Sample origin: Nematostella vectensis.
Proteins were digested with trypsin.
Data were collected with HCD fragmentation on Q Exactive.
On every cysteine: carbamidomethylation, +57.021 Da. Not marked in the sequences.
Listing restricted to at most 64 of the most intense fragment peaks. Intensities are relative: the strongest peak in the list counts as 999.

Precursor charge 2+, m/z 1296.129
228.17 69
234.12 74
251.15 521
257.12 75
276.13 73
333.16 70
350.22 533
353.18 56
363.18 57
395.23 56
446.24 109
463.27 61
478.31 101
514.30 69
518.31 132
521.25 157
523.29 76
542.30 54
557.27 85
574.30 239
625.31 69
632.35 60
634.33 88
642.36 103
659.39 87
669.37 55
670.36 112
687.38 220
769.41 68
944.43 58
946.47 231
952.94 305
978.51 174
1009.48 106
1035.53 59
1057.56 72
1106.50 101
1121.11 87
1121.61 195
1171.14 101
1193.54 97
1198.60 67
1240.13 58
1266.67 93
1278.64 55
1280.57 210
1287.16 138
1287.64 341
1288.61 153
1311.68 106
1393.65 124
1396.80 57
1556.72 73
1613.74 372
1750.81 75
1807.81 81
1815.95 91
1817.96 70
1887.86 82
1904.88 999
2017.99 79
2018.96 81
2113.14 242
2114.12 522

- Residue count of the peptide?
  Residues: 24.

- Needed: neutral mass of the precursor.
  Neutral mass = 2 × (m/z − 1.00728) = 2590.243 Da.

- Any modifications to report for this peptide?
  Negative.

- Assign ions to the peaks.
  363.18 → y3
521.25 → y5
634.33 → y6
946.47 → y9
1106.50 → y10
1193.54 → y11
1280.57 → y12
1393.65 → y13
1556.72 → y14
1613.74 → y15
1750.81 → y16
1807.81 → y17
1904.88 → y18
952.94 → y18++
1009.48 → y19++
446.24 → b4
574.30 → b5
687.38 → b6
978.51 → b9
1035.53 → b10
1198.60 → b11
1311.68 → b12
1887.86 → y18-NH3
944.43 → y18-NH3++
557.27 → b5-NH3
669.37 → b6-H2O
670.36 → b6-NH3
659.39 → a6
257.12 → QQ internal
276.13 → FQ internal
333.16 → GFQ internal

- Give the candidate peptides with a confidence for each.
  LGFQQLPGHGYLSSCPTNLGTGMR (0.99)

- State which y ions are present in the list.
  y3, y5, y6, y9, y10, y11, y12, y13, y14, y15, y16, y17, y18 and y19.